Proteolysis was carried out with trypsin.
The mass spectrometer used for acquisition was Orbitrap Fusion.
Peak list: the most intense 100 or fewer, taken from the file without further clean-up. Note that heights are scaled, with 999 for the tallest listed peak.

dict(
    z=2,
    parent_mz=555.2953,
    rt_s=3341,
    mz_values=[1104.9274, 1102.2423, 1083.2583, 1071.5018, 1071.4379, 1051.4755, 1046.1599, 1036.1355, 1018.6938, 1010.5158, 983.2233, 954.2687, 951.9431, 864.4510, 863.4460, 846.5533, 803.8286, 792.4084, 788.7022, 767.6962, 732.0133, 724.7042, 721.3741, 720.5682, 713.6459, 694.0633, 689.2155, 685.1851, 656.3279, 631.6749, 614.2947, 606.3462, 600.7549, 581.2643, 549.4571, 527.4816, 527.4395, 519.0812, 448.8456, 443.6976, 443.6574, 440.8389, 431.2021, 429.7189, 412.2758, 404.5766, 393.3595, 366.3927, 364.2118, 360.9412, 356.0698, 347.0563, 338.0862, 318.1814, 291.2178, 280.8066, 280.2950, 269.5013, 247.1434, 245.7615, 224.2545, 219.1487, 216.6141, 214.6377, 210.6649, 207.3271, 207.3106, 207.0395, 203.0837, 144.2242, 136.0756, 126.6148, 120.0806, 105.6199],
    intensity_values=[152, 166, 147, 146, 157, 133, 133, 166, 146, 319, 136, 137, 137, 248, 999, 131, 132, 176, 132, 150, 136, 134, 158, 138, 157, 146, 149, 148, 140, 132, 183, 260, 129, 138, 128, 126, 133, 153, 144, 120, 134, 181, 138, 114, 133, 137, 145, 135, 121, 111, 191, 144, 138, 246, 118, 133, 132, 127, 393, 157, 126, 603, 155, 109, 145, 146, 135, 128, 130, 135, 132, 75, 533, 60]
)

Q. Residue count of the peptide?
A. 11 residues in total.

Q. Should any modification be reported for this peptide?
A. Negative.

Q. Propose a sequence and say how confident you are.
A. VFAADGLTTSK
Confidence in the match: very strong

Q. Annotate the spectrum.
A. 120.0806 = Imm-F | 219.1487 = a2 | 247.1434 = b2 | 318.1814 = b3 | 606.3462 = y6 | 721.3741 = y7 | 792.4084 = y8 | 863.4460 = y9 | 864.4510 = y9 iso1 | 1010.5158 = y10

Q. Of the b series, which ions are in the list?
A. b2 and b3.

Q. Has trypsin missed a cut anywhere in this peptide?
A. Count: 0.